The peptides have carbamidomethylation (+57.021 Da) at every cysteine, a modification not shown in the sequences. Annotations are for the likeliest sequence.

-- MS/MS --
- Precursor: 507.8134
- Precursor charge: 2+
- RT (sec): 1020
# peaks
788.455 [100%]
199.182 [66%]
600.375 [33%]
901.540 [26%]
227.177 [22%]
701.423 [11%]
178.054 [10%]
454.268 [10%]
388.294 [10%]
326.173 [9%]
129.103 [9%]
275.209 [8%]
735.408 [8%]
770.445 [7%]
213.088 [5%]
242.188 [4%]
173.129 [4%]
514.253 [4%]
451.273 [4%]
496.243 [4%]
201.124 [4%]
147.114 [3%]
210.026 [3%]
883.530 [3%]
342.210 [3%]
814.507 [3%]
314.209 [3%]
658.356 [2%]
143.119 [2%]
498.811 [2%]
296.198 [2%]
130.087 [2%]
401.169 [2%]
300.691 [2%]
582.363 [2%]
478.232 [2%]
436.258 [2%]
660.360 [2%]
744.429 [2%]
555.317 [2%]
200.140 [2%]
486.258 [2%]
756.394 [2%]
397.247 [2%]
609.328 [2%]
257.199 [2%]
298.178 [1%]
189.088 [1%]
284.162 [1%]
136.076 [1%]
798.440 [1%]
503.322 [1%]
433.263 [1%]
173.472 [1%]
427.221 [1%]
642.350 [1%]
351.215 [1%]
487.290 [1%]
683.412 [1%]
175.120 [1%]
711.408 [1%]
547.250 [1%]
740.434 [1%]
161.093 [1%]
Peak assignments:
147.114 y1 +K
275.209 y2 +K
388.294 y3 +L
503.322 y4 +D
600.375 y5 +P
300.691 y5 2+
701.423 y6 +T
351.215 y6 2+
788.455 y7 +S
901.540 y8 +L
451.273 y8 2+
227.177 b2 +IL
314.209 b3 +S
129.103 y1-H2O
130.087 y1-NH3
257.199 y2-H2O
582.363 y5-H2O
683.412 y6-H2O
342.210 y6-H2O 2+
770.445 y7-H2O
883.530 y8-H2O
296.198 b3-H2O
397.247 b4-H2O
609.328 b6-H2O
199.182 a2
498.811 precursor-H2O 2+
161.093 internal-ST-CO
173.129 internal-LS-CO
189.088 internal-ST
201.124 internal-LS
213.088 internal-PD
242.188 internal-LK
326.173 internal-PDL
401.169 internal-STPD
427.221 internal-TPDL
454.268 internal-PDLK
First choice: ILSTPDLKK
Confidence: 0.99
Modifications: none
Bonds covered: 8 of 8
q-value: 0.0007
Measured neutral mass: 1013.612 Da

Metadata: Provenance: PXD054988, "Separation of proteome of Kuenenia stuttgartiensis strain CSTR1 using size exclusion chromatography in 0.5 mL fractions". The material is from Candidatus Kuenenia stuttgartensis. The sample: run type: fraction series; strain: CSTR1; material: cell extract; extract: size exclusion fraction F4 (0.5 mL); fraction: F4. Protein digestion was performed with trypsin. The mass spectrometer used was Orbitrap Fusion, with HCD as the fragmentation method.